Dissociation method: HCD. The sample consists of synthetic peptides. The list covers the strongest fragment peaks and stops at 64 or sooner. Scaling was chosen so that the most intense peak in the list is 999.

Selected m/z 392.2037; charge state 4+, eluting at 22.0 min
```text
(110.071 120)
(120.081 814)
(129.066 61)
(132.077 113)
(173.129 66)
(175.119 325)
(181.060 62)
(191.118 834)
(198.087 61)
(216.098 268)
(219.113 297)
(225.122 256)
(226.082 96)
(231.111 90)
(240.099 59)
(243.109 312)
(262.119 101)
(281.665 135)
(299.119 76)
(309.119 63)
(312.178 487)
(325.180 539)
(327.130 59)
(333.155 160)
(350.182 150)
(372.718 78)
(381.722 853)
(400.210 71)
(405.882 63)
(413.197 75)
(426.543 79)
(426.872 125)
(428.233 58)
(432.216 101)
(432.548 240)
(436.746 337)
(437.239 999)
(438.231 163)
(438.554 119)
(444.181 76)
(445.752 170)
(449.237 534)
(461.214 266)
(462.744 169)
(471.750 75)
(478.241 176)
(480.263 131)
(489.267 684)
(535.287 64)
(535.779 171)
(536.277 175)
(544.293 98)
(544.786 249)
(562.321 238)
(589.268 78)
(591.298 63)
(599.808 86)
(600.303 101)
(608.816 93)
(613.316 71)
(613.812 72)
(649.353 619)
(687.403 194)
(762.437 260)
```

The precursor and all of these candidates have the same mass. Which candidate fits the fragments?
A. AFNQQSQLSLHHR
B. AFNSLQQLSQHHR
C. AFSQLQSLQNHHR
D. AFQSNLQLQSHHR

The answer is A.

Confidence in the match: confident
Ion assignments: 110.071 (imm. H); 120.081 (imm. F); 175.119 (y1); 191.118 (a2); 198.087 (int. QS-H2O); 216.098 (int. QS); 219.113 (b2); 225.122 (y3++); 243.109 (int. NQ); 262.119 (int. FN); 281.665 (y4++); 312.178 (y2); 325.180 (y5++); 333.155 (b3); 372.718 (y6-H2O++); 381.722 (y6++); 436.746 (y7-H2O++); 437.239 (y7-NH3++); 445.752 (y7++); 449.237 (y3); 461.214 (b4); 480.263 (y8-H2O++); 489.267 (y8++); 544.293 (y9-H2O++); 544.786 (y9-NH3++); 562.321 (y4); 589.268 (b5); 608.816 (y10-NH3++); 649.353 (y5); 762.437 (y6)